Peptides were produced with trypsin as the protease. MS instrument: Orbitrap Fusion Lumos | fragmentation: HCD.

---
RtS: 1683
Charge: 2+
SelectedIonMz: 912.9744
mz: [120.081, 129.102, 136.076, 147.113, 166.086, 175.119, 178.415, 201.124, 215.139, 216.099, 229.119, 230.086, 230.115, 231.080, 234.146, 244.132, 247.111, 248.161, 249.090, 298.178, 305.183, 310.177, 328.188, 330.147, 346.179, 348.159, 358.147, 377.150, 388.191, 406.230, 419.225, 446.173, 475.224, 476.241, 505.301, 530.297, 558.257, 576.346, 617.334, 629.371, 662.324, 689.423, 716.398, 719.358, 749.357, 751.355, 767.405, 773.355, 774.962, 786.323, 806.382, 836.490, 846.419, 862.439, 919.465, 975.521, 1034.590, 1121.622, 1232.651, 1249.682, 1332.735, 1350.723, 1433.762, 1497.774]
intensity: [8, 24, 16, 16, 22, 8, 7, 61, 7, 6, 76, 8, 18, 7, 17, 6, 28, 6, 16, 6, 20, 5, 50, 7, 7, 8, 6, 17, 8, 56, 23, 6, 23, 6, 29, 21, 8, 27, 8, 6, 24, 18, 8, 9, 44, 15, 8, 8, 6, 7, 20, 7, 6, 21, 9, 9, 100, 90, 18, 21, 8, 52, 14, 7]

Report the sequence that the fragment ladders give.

Precursor m/z 912.9744 at 2+ works out to 1823.934 Da neutral mass.

The y-ion series, read from the C-terminus, with a start of 19.018 (water plus a proton):
y1 147.113: +128.095 = K
y2 234.146: +87.033 = S
y3 305.183: +71.037 = A
y4 406.230: +101.047 = T
y5 505.301: +99.071 = V
y7 689.423: +184.122 = a mass that would fit A + L/I
y8 836.490: +147.067 = F
y10 1034.590: +198.100 = a mass that would fit P + T
y11 1121.622: +87.032 = S
y12 1249.682: +128.060 = Q
y13 1350.723: +101.041 = T
y14 1497.774: +147.051 = M(+15.99)
From the last y ion to the intact peptide (MH+): 327.17 = residues left unassigned

For the b series, read from the N-terminus and start from a proton (1.007):
b2 229.119: +228.112 = a mass that would fit D + L/I, or E + V, or M + P
b3 328.188: +99.069 = V
b4 475.224: +147.036 = M(+15.99)

That gives [gap 228.112]VM[Oxidation]TQS[gap 198.100]F[gap 184.122]VTASK; these steps do not settle the rest.

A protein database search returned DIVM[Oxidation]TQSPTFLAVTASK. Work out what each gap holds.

- DI: calculated 228.111, observed 228.112
- PT: calculated 198.100, observed 198.100
- LA: calculated 184.121, observed 184.122
The peptide's calculated mass is 1823.934 Da.

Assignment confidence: 99%
Explained peaks: 1034.590 [y10], 1121.622 [y11], 229.119 [b2], 201.124 [a2], 406.230 [y4], 1350.723 [y13], 328.188 [b3], 505.301 [y5], 247.111 [internal VM[Oxidation]], 129.102 [y1-H2O], 475.224 [b4], 1249.682 [y12], 530.297 [internal PTFLA], 305.183 [y3], 1232.651 [y12-NH3], 689.423 [y7], 230.115 [internal TQ], 377.150 [internal M[Oxidation]TQ], 234.146 [y2], 249.090 [internal M[Oxidation]T], 147.113 [y1], 1433.762 [y14-CH4SO], 348.159 [internal VM[Oxidation]T], 558.257 [b5-H2O], 773.355 [b7-H2O], 120.081 [imm(F)], 231.080 [internal M[Oxidation]T-H2O], 836.490 [y8], 1497.774 [y14], 330.147 [internal VM[Oxidation]T-H2O], 346.179 [internal PTF], 629.371 [internal PTFLAV], 216.099 [internal QS], 310.177 [b3-H2O]